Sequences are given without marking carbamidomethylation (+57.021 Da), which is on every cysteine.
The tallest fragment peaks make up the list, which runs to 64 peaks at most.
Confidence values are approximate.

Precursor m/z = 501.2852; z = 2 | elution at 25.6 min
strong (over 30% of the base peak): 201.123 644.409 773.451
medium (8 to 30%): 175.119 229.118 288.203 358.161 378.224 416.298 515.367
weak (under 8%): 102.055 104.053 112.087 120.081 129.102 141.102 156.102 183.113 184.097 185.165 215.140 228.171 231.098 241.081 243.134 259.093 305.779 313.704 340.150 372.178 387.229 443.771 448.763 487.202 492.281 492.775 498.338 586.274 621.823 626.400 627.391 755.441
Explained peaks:
a(2)+ 201.123
y(6)+ 773.451
y(5)+ 644.409
b(2)+ 229.118
y(3)+ 416.298
y(1)+ 175.119
y(6)-H2O++ 378.224
y(2)+ 288.203
b(3)+ 358.161
y(6)-H2O+ 755.441
a(1)+ 102.055
y(6)++ 387.229
y(5)-H2O+ 626.400
y(5)-H2O++ 313.704
b(3)-H2O+ 340.150
prec-NH3++ 492.775
prec-H2O++ 492.281
R-NH3 immonium 112.087
b(5)+ 586.274
Assignment: EVEDLKLR [98%]
PTMs: none | Elemental formula: C43H76N12O15 | Theoretical neutral mass: 1000.5553 Da | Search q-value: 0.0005 | Protein's organism: Homo sapiens

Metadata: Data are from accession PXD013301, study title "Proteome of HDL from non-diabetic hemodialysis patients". The sample analysed here came from Homo sapiens. Sample conditions: material: HDL from plasma; clinical group: healthy control (potential kidney donor). Enzyme: trypsin. Instrument: Q Exactive.